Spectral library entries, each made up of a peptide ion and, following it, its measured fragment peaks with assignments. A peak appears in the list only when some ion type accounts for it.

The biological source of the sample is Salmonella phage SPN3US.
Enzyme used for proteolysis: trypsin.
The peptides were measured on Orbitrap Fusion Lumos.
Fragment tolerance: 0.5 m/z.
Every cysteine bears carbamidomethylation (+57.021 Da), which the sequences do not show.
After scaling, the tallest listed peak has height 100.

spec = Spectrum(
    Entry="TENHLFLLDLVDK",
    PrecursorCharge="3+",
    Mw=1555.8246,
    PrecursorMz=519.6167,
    mass=[110.15, 120.04, 129.07, 147.15, 203.07, 262.10, 298.12, 361.22, 454.23, 474.26, 482.16, 589.29, 590.24, 595.27, 663.70, 702.40, 742.35, 815.50, 837.42, 855.40, 962.49],
    i=[18, 79, 26, 26, 29, 79, 16, 40, 27, 61, 34, 100, 18, 49, 16, 69, 81, 24, 18, 58, 19],
    ann=["immonium H", "immonium F", "y_1-H2O", "y_1", "a_2", "y_2", "b_5++", "y_3", "a_4", "y_4", "b_4", "y_5", "y_5 M+1", "b_5", "y_11++", "y_6", "b_6", "y_7", "b_7-H2O", "b_7", "y_8"]
)
Reliability: 99%